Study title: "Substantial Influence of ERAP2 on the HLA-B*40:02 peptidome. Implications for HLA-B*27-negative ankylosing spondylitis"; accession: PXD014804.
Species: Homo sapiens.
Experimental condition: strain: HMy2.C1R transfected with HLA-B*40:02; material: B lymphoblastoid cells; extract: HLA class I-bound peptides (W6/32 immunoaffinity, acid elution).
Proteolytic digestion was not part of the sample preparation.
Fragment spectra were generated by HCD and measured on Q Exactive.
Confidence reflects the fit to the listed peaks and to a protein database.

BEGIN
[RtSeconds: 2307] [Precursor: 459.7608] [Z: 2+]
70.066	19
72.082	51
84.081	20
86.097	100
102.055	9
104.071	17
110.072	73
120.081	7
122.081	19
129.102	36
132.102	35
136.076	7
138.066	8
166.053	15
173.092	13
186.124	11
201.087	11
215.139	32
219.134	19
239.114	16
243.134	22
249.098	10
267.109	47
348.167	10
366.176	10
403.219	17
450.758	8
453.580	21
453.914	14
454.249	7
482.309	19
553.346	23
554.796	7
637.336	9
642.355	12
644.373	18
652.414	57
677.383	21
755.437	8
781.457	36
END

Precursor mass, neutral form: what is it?
Neutral mass = 2 × (m/z − 1.00728) = 917.507 Da.

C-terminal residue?
L/I, leucine or isoleucine.

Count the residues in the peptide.
8 residues.

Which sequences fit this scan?
HEVAPPRL (secure, 99%)

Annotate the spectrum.
immonium P 70.066 | immonium V 72.082 | immonium L/I 86.097 | immonium E 102.055 | immonium H 110.072 | y1 132.102 | a2 239.114 | b2-H2O 249.098 | b2 267.109 | b3-H2O 348.167 | b3 366.176 | parent-H2O^2 450.758 | y4 482.309 | y5 553.346 | y6 652.414 | y7 781.457

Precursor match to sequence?
Theoretical m/z = 459.7614, thus error = -1.4 ppm.

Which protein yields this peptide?
Non-receptor tyrosine-protein kinase TYK2 (TYK2, P29597), residues 436 to 443.